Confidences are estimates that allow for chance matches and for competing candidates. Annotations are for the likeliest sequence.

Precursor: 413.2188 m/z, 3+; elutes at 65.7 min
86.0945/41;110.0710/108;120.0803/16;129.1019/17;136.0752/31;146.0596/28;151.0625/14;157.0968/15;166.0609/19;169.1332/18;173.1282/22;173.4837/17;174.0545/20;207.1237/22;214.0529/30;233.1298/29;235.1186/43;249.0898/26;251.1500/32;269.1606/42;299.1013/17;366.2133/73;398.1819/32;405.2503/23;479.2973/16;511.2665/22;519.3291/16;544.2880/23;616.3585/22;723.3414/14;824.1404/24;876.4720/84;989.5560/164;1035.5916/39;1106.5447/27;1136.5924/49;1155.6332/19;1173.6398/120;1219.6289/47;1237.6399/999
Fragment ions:
m/z 86.0945: immonium L/I
m/z 110.0710: immonium H
m/z 136.0752: immonium Y
m/z 249.0898: b2
m/z 251.1500: y2-H2O
m/z 269.1606: y2
m/z 366.2133: y3
m/z 398.1819: int(PYH)
m/z 479.2973: y4
m/z 511.2665: int(LPYH)
m/z 616.3585: y5
m/z 876.4720: y7
m/z 989.5560: y8
m/z 1106.5447: b9
m/z 1136.5924: y9
m/z 1237.6399: p
Suggested sequence: TM[+15.9949]LPYHIPHL
P(correct): 0.99
Molecular formula: C58H88N14O14S | Calculated mass: 1236.6325 Da | Error: +1.7 ppm | Explained intensity: 73% | Cleavages seen: 8 of 9 | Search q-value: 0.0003 | Order not fixed by the main ion series: P4-Y5

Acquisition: Organism: Homo sapiens. Proteolytic digestion was not part of the sample preparation. The measurements were made on Orbitrap Fusion.